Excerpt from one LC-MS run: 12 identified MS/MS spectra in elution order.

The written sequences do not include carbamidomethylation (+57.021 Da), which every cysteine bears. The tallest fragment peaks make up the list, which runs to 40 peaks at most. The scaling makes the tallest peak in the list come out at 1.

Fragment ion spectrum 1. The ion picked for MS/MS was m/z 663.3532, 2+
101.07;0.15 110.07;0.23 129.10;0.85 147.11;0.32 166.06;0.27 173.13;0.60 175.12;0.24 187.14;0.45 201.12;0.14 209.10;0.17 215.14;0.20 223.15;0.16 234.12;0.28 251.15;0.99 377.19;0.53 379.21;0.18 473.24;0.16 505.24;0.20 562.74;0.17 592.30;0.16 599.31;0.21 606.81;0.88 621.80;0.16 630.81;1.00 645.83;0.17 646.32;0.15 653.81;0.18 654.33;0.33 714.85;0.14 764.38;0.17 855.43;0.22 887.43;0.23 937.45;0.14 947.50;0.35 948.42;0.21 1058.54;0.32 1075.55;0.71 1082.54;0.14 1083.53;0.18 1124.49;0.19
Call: LHQDICGINKK 0.99
Error: -0.2 ppm
Cleavages seen: 5 of 10
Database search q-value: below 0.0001
Residues the ladder does not order: D4-I8, N9-K10
Peak assignments: 101.07: imm Q | 110.07: imm H | 129.10: y1-H2O | 147.11: y1 | 223.15: a2 | 251.15: b2 | 379.21: b3 | 606.81: y10(2+) | 937.45: b8 | 947.50: y8 | 1058.54: y9-NH3 | 1075.55: y9

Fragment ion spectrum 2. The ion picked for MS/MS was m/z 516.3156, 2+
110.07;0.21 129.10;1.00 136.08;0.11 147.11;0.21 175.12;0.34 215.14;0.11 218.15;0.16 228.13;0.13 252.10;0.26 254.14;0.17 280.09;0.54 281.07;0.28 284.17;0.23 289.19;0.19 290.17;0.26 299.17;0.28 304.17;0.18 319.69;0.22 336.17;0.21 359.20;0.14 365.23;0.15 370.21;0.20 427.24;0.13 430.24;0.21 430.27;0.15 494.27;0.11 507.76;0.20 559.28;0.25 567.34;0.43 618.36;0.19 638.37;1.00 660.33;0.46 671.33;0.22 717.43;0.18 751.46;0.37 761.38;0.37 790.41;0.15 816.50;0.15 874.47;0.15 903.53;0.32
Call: KSVVTASIAR 0.90
Error: +3.1 ppm
Cleavages seen: 5 of 9
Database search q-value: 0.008
Residues the ladder does not order: T5-A9
Peak assignments: 175.12: y1 | 618.36: y6 | 717.43: y7 | 816.50: y8 | 903.53: y9
Probably mixed in: VGRNPM(ox)ITTEAPSR, 3+, precursor 515.60. Ions: 427.24: b4 | 430.24: y4 | 559.28: y5 | 660.33: y6 | 671.33: b6 | 761.38: y7 | 874.47: y8

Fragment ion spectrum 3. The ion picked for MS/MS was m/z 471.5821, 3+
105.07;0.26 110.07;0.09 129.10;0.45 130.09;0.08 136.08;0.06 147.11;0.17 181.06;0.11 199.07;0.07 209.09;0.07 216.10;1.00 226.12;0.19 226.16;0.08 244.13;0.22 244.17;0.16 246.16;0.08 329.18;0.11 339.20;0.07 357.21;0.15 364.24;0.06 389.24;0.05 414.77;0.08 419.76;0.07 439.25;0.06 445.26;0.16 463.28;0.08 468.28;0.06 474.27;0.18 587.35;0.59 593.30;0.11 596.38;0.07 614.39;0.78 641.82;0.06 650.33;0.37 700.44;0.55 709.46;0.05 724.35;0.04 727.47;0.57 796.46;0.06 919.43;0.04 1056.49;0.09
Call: INLRDEYQHPK 0.90
Error: +2.6 ppm
Cleavages seen: 4 of 10
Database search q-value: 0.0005
Residues the ladder does not order: L3-H9
Peak assignments: 110.07: imm H | 129.10: y1-H2O | 130.09: y1-NH3 | 136.08: imm Y | 147.11: y1 | 226.16: y2-H2O | 244.17: y2 | 593.30: y9(2+) | 641.82: y10-NH3(2+) | 650.33: y10(2+) | 724.35: b6-NH3

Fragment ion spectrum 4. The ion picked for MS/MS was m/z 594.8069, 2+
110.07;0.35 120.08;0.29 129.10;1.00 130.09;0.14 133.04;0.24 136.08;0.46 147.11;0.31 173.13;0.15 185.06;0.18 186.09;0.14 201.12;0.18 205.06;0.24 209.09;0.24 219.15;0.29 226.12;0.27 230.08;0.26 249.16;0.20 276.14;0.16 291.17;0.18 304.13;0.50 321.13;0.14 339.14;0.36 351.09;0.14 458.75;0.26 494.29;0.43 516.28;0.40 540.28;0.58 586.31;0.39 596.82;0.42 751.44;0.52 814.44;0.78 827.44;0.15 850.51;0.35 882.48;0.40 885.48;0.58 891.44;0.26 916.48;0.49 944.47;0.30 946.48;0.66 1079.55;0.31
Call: M(ox)GVAPTISGPSR 0.90
Error: +2.0 ppm
Cleavages seen: 3 of 11
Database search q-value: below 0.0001
Residues the ladder does not order: M1-G2, P5-R12
Peak assignments: 205.06: b2 | 276.14: a3 | 304.13: b3 | 814.44: y8 | 885.48: y9
Probably mixed in: SNHVTLFVGSK, 2+, precursor 594.82. Ions: 147.11: y1 | 291.17: y3 | 339.14: b3 | 751.44: y7 | 850.51: y8

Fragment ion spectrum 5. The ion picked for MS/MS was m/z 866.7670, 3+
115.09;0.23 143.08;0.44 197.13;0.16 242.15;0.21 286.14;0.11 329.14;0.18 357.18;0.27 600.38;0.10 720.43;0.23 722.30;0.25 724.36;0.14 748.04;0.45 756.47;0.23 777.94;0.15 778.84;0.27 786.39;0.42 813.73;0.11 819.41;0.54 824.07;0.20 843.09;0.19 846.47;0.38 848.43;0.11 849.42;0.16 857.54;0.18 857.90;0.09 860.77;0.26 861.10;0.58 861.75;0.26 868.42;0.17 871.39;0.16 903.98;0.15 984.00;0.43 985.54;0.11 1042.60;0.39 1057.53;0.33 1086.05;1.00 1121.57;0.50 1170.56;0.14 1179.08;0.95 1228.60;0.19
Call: AAVDAGFCDHDRQIGQTGVTVRPK 0.99
Error: +0.9 ppm
Cleavages seen: 16 of 23
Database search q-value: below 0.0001
Residues the ladder does not order: R12-Q13, G15-Q16, G18-V19, T20-K24
Peak assignments: 115.09: a2 | 143.08: b2 | 242.15: b3 | 286.14: internal-AVD | 357.18: b4 | 600.38: y5 | 720.43: y13(2+) | 722.30: b13(2+) | 756.47: y7 | 777.94: y14(2+) | 778.84: b14(2+) | 786.39: y21(3+) | 843.09: y23(3+) | 846.47: y15(2+) | 860.77: parent-H2O(3+) | 861.10: parent-NH3(3+) | 871.39: b16(2+) | 903.98: y16(2+) | 984.00: y17(2+) | 1042.60: y10 | 1057.53: y18(2+) | 1086.05: y19(2+) | 1121.57: y20(2+) | 1170.56: y21-NH3(2+) | 1179.08: y21(2+) | 1228.60: y22(2+)

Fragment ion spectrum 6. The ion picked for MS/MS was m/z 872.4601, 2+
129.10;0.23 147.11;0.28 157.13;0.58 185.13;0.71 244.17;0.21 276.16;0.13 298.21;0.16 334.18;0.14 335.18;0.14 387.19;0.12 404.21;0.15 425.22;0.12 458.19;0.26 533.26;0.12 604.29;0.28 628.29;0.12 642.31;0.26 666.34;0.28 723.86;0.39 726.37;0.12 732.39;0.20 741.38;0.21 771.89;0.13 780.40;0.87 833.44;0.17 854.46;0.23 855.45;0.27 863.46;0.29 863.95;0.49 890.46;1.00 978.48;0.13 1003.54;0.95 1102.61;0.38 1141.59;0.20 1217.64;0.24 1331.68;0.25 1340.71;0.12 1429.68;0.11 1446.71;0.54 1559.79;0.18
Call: AIIDNDVLGTKAEQEK 0.99
Error: +0.3 ppm
Cleavages seen: 14 of 15
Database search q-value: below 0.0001
Residues the ladder does not order: A1-I2
Peak assignments: 129.10: y1-H2O | 147.11: y1 | 157.13: a2 | 185.13: b2 | 276.16: y2 | 298.21: b3 | 387.19: y3-NH3 | 404.21: y3 | 458.19: internal-IDND | 533.26: y4 | 604.29: y5 | 642.31: b6 | 666.34: y12(2+) | 723.86: y13(2+) | 726.37: b14-NH3(2+) | 732.39: y6 | 741.38: b7 | 771.89: y14-NH3(2+) | 780.40: y14(2+) | 833.44: y7 | 854.46: b8 | 863.46: parent-H2O(2+) | 863.95: parent-NH3(2+) | 890.46: y8 | 1003.54: y9 | 1102.61: y10 | 1217.64: y11 | 1331.68: y12 | 1340.71: b13 | 1429.68: y13-NH3 | 1446.71: y13 | 1559.79: y14

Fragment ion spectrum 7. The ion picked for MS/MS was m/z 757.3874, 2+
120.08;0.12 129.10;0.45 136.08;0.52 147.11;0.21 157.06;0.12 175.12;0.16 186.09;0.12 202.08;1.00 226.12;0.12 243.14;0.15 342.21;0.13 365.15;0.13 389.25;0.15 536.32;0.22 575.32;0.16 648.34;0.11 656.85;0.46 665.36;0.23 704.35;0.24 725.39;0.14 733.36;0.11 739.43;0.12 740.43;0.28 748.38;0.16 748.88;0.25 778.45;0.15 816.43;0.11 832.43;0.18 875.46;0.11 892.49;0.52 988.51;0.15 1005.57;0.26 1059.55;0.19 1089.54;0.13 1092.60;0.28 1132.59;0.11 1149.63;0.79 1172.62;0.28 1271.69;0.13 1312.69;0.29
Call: SNYGSINLEFNKK 0.99
Error: +2.0 ppm
Cleavages seen: 10 of 12
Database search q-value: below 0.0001
Residues the ladder does not order: S1-N2, N11-K12
Peak assignments: 120.08: imm F | 129.10: y1-H2O | 136.08: imm Y | 147.11: y1 | 202.08: b2 | 243.14: internal-NK | 365.15: b3 | 389.25: y3 | 536.32: y4 | 575.32: y10(2+) | 648.34: y5-NH3 | 656.85: y11(2+) | 665.36: y5 | 748.38: parent-H2O(2+) | 748.88: parent-NH3(2+) | 778.45: y6 | 875.46: y7-NH3 | 892.49: y7 | 1005.57: y8 | 1092.60: y9 | 1132.59: y10-NH3 | 1149.63: y10 | 1312.69: y11

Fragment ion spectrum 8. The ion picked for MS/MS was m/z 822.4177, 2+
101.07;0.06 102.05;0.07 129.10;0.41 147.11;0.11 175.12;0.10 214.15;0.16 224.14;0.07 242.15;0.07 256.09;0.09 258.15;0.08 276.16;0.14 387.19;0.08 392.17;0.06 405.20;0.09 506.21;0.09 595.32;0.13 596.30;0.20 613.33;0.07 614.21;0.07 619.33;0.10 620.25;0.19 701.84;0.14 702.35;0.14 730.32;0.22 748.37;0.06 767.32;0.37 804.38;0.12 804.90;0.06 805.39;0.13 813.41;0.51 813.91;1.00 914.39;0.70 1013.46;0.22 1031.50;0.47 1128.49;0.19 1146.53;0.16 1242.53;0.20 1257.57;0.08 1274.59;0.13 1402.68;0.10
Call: QLKQDPWETIEEK 0.99
Error: +0.4 ppm
Cleavages seen: 9 of 12
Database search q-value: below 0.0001
Residues the ladder does not order: Q1-L2, P6-W7, T9-I10
Peak assignments: 101.07: a1 | 102.05: imm E | 129.10: y1-H2O | 147.11: y1 | 214.15: a2 | 224.14: b2-H2O | 242.15: b2 | 258.15: y2-H2O | 276.16: y2 | 387.19: y3-H2O | 405.20: y3 | 595.32: b5-H2O | 596.30: b5-NH3 | 613.33: b5 | 619.33: y5 | 701.84: y11(2+) | 702.35: y11(2+) M+1 | 748.37: y6 | 813.41: parent-H2O(2+) | 813.91: parent-NH3(2+) | 1031.50: y8 | 1146.53: y9 | 1257.57: y10-NH3 | 1274.59: y10 | 1402.68: y11
Probably mixed in: GSEQNDVFFNNCGR, 2+, precursor 822.35. Ions: 175.12: y1 | 392.17: y3 | 506.21: y4 | 767.32: y6 | 914.39: y7 | 1013.46: y8 | 1128.49: y9 | 1242.53: y10

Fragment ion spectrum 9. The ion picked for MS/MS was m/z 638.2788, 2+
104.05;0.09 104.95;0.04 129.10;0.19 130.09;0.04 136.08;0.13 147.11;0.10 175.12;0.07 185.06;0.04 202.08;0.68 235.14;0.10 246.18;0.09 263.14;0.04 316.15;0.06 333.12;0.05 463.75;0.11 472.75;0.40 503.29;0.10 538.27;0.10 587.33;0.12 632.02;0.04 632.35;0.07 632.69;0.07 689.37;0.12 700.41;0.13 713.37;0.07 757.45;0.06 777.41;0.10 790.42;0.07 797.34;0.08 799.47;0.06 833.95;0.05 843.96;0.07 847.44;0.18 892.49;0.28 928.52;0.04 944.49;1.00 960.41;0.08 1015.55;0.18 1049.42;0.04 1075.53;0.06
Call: SDIYCPMYAR 0.90
Error: +0.5 ppm
Cleavages seen: 3 of 9
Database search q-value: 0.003
Residues the ladder does not order: S1-I3, C5-A9
Peak assignments: 104.05: imm M | 136.08: imm Y | 175.12: y1 | 185.06: b2-H2O | 316.15: b3 | 797.34: y6 | 960.41: y7
Probably mixed in: SNMPGTWSVAAR, 2+, precursor 638.81. Ions: 202.08: b2 | 333.12: b3 | 503.29: y5 | 689.37: y6 | 790.42: y7 | 847.44: y8 | 944.49: y9 | 1075.53: y10

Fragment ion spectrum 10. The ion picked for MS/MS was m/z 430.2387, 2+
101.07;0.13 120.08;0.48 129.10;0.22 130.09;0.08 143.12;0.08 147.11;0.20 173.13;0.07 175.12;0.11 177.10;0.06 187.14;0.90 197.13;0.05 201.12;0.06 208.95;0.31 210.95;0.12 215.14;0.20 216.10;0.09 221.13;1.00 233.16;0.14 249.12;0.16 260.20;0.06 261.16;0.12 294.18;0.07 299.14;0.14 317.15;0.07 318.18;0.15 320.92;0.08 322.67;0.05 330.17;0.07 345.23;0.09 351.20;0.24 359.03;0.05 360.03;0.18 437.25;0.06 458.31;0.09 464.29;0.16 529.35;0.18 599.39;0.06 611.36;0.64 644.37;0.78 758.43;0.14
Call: TFFIGFK 0.99
Error: -1.3 ppm
Cleavages seen: 6 of 6
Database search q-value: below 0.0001
Residues the ladder does not order: none
Peak assignments: 120.08: imm F | 129.10: y1-H2O | 130.09: y1-NH3 | 147.11: y1 | 221.13: a2 | 233.16: internal-FI-CO | 249.12: b2 | 261.16: internal-FI | 294.18: y2 | 318.18: internal-FIG | 351.20: y3 | 464.29: y4 | 611.36: y5 | 758.43: y6
Probably mixed in: TLDALGLR, 2+, precursor 429.76. Ions: 175.12: y1 | 215.14: b2 | 330.17: b3 | 345.23: y3 | 458.31: y4 | 529.35: y5 | 644.37: y6

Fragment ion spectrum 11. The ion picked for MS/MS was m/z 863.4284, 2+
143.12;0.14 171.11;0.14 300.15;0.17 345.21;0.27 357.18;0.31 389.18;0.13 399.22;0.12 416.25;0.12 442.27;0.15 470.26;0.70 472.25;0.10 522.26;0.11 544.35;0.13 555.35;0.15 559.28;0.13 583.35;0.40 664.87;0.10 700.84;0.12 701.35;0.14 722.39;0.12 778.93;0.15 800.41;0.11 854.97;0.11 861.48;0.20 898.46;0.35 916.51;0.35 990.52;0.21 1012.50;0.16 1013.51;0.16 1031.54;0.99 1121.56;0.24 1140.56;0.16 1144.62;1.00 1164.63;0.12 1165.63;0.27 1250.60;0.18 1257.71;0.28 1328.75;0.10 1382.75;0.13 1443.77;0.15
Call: ITNFEMESSALAGLSR 0.90
Error: +1.1 ppm
Cleavages seen: 4 of 15
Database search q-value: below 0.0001
Residues the ladder does not order: I1-F4, S8-R16
Peak assignments: 861.48: y9 | 990.52: y10 | 1121.56: y11 | 1250.60: y12
Probably mixed in: GIIDAILDGSIDKAPTK, 2+, precursor 863.98. Ions: 171.11: b2 | 345.21: y3 | 399.22: b4 | 416.25: y4 | 470.26: b5 | 544.35: y5 | 583.35: b6 | 916.51: y9 | 1031.54: y10 | 1144.62: y11 | 1257.71: y12 | 1328.75: y13 | 1382.75: b14 | 1443.77: y14

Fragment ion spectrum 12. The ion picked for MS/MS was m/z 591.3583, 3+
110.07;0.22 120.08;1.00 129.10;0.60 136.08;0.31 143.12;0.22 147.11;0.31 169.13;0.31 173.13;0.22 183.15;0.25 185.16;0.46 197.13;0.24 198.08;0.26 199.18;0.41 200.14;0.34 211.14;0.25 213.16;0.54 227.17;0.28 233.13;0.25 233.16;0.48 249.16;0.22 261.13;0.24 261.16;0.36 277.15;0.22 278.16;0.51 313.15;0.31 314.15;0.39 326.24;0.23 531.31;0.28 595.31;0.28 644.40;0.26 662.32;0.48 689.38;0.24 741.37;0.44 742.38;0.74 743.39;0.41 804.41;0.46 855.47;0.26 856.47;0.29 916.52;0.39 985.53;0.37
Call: HLILLPGDGIVLVTSPK 0.90
Error: -4.3 ppm
Cleavages seen: 4 of 16
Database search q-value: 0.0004
Residues the ladder does not order: H1-G9, I10-V11, V13-P16
Peak assignments: 110.07: imm H | 129.10: y1-H2O | 147.11: y1 | 531.31: y5 | 644.40: y6 | 916.52: b9

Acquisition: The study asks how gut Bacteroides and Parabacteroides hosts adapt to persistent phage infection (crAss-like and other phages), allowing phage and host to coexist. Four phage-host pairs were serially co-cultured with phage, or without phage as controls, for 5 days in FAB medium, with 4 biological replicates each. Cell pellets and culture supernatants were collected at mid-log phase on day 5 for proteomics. Protein digestion was performed with trypsin. Measured on Orbitrap Exploris 480 (HCD).